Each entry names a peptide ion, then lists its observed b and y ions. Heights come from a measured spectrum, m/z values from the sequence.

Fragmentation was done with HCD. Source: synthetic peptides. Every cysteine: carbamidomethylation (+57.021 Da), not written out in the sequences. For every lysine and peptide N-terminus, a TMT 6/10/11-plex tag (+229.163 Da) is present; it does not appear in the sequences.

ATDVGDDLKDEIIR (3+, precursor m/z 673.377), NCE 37
mz=175.119 int=127 y1
mz=288.203 int=10 y2
mz=301.207 int=42 b1
mz=401.287 int=27 y3
mz=402.255 int=6 b2
mz=501.811 int=8 y6^2
mz=517.282 int=105 b3
mz=530.330 int=98 y4
mz=558.353 int=127 y7^2
mz=615.866 int=88 y8^2
mz=616.350 int=66 b4
mz=645.357 int=24 y5
mz=673.372 int=1000 b5
mz=687.387 int=23 b9^2
mz=701.891 int=13 y10^2
mz=744.901 int=107 b10^2
mz=751.425 int=88 y11^2
mz=788.399 int=47 b6
mz=808.938 int=23 y12^2
mz=809.422 int=102 b11^2
mz=859.462 int=32 y13^2
mz=865.964 int=41 b12^2
mz=903.426 int=52 b7
mz=922.506 int=42 b13^2

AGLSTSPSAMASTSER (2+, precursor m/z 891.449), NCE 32
mz=175.119 int=820 y1
mz=301.207 int=690 b1
mz=304.162 int=80 y2
mz=358.229 int=450 b2
mz=391.194 int=120 y3
mz=471.313 int=740 b3
mz=558.345 int=530 b4
mz=562.256 int=110 y11^2
mz=579.273 int=140 y5
mz=650.310 int=150 y6
mz=659.393 int=370 b5
mz=746.425 int=910 b6
mz=781.351 int=120 y7
mz=852.388 int=130 y8
mz=930.509 int=160 b8
mz=939.420 int=50 y9
mz=1001.547 int=380 b9
mz=1036.473 int=1000 y10
mz=1123.505 int=460 y11
mz=1203.624 int=290 b11
mz=1290.656 int=120 b12
mz=1311.584 int=790 y13
mz=1391.704 int=130 b13
mz=1424.669 int=160 y14
mz=1478.736 int=70 b14
mz=1481.690 int=590 y15
mz=1607.778 int=300 b15

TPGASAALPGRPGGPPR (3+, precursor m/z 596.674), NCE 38
mz=175.119 int=100 y1
mz=272.172 int=10 y2
mz=290.664 int=10 y6^2
mz=331.218 int=350 b1
mz=369.224 int=30 y3
mz=426.246 int=10 y4
mz=445.751 int=90 y9^2
mz=483.267 int=20 y5
mz=485.292 int=20 b3
mz=502.293 int=30 y10^2
mz=537.812 int=30 y11^2
mz=556.329 int=50 b4
mz=573.331 int=20 y12^2
mz=580.320 int=300 y6
mz=604.851 int=110 b11^2
mz=616.847 int=40 y13^2
mz=643.361 int=100 b5
mz=652.365 int=30 y14^2
mz=680.876 int=70 y15^2
mz=681.888 int=20 b13^2
mz=710.399 int=110 b14^2
mz=714.398 int=150 b6
mz=729.402 int=1000 y16^2
mz=758.925 int=10 b15^2
mz=785.435 int=320 b7
mz=793.443 int=30 y8
mz=807.452 int=80 b16^2
mz=890.495 int=80 y9
mz=898.520 int=110 b8
mz=1074.617 int=10 y11

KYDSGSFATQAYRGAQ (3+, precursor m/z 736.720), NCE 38
mz=147.076 int=190 y1
mz=218.114 int=40 y2
mz=275.135 int=20 y3
mz=294.218 int=110 b1^2
mz=375.749 int=50 b2^2
mz=431.236 int=40 y4
mz=433.263 int=1000 b3^2
mz=476.779 int=70 b4^2
mz=505.290 int=110 b5^2
mz=548.806 int=280 b6^2
mz=587.428 int=30 b1
mz=594.299 int=70 y5
mz=622.340 int=220 b7^2
mz=657.858 int=200 b8^2
mz=665.337 int=140 y6
mz=708.382 int=150 b9^2
mz=772.411 int=50 b10^2
mz=793.395 int=90 y7
mz=807.930 int=40 b11^2
mz=865.518 int=30 b3
mz=889.462 int=10 b12^2
mz=894.443 int=120 y8
mz=965.480 int=90 y9
mz=1009.572 int=20 b5
mz=1096.604 int=30 b6
mz=1112.548 int=30 y10
mz=1199.580 int=20 y11
mz=1243.672 int=10 b7
mz=1256.602 int=20 y12
mz=1343.634 int=70 y13

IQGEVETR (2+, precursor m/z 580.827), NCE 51
mz=175.119 int=980 y1
mz=276.167 int=1000 y2
mz=343.254 int=530 b1
mz=405.209 int=60 y3
mz=471.313 int=380 b2
mz=504.278 int=140 y4
mz=528.334 int=470 b3
mz=633.320 int=10 y5
mz=657.377 int=670 b4
mz=690.342 int=60 y6
mz=756.445 int=70 b5
mz=818.400 int=40 y7
mz=885.488 int=10 b6

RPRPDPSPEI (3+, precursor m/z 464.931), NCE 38
mz=132.102 int=120 y1
mz=320.216 int=20 b3^2
mz=358.197 int=100 y3
mz=368.743 int=30 b4^2
mz=386.271 int=30 b1
mz=426.256 int=1000 b5^2
mz=445.229 int=10 y4
mz=474.782 int=40 b6^2
mz=518.298 int=250 b7^2
mz=542.282 int=10 y5
mz=566.825 int=10 b8^2
mz=631.346 int=120 b9^2
mz=851.505 int=20 b5